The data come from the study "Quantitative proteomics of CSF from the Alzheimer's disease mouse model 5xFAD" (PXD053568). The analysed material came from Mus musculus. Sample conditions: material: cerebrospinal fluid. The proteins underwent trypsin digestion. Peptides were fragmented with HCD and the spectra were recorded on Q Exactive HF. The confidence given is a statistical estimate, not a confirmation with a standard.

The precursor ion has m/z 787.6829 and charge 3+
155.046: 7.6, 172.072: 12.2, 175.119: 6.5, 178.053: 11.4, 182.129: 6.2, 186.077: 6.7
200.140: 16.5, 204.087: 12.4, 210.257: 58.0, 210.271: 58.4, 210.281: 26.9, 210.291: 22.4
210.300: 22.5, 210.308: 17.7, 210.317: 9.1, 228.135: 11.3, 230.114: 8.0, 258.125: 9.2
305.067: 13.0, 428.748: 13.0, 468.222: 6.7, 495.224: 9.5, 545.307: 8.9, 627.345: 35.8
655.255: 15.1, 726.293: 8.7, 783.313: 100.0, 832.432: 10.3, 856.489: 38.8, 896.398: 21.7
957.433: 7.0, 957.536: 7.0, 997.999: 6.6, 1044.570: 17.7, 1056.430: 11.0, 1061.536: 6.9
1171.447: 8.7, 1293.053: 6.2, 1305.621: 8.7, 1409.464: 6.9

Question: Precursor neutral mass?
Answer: 2360.027 Da, which is the difference m/z − 1.00728 multiplied by 3.

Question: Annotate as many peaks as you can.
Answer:
y4: 495.224
y5 +C[Carbamidomethyl]: 655.255
y6 +A: 726.293
y7 +G: 783.313
y8 +I: 896.398
y9 +C[Carbamidomethyl]: 1056.430
y10 +D: 1171.447
b2 +GN: 172.072
b8: 832.432
b10 +TQ: 1061.536
b2-NH3: 155.046

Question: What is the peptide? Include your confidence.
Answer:
1. GNEPIHLATQEDC[Carbamidomethyl]IGAC[Carbamidomethyl]C[Carbamidomethyl]STK	99%

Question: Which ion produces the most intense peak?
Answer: Ion: y7. m/z: 783.313. Corresponds to the last 7 residues (GACCSTK), charge 1+.